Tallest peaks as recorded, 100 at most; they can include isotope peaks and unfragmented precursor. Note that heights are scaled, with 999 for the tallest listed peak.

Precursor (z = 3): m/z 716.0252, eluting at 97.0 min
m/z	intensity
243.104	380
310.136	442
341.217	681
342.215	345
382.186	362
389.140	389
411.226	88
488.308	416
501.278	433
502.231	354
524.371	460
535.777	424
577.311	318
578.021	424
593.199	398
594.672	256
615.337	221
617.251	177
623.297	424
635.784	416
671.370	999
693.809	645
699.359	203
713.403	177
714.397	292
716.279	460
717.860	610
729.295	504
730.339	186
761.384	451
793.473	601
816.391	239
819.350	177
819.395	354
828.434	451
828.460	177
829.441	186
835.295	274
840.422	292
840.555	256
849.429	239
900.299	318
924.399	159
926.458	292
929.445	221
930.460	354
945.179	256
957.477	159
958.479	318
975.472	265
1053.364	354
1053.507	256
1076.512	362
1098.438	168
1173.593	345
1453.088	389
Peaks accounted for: 341.217 y3+, 713.403 y6+, 828.434 y7+, 957.477 y8+, 535.777 y9++, 671.370 b6+, 929.445 b8+, 1076.512 b9+, 1053.507 y9-NH3+, 829.441 y7+ isotope
Sequence: TDVNKIEEFLEDVLC(cam)PPK
How sure: 90%
Close rivals: none close
Modified residues: carbamidomethylation on C15 | Molecular formula: C95H152N22O32S | Calculated mass: 2145.0664 Da | Mass error: -5.9 ppm | Bond coverage: 7 of 17 | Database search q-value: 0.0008

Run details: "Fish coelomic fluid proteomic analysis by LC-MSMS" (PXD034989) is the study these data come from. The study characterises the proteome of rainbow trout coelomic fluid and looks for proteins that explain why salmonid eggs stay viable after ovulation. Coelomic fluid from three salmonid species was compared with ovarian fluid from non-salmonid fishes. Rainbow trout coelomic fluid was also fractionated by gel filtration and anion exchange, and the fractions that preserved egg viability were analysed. Protease used: trypsin. Measured on timsTOF Pro.